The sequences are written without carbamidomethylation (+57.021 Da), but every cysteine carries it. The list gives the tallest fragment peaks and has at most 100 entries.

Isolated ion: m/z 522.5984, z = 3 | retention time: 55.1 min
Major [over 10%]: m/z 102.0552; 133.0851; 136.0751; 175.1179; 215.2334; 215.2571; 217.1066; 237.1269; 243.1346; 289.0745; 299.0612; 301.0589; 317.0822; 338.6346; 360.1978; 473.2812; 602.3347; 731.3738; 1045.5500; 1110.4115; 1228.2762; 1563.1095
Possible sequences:
* TYLESQLEELGQR, strong
Elemental formula: C67H108N18O25 | Calculated monoisotopic mass: 1564.7733 Da | Matched intensity: 36% | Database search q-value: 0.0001 | Neutral mass: 1564.773 Da
Interpreted peaks:
102.0552: immonium E
136.0751: immonium Y
175.1179: y1
237.1269: a2
360.1978: y3
473.2812: y4
731.3738: y6

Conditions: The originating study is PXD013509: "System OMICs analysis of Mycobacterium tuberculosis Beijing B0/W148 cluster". The biological source of the sample is Mycobacterium tuberculosis. Recorded for this sample: material: cells; medium: Middlebrook 7H9 with OADC; extract: whole-cell lysate, in-gel trypsin digest. Protein cleavage by trypsin. Measurements were performed with Q Exactive as the instrument.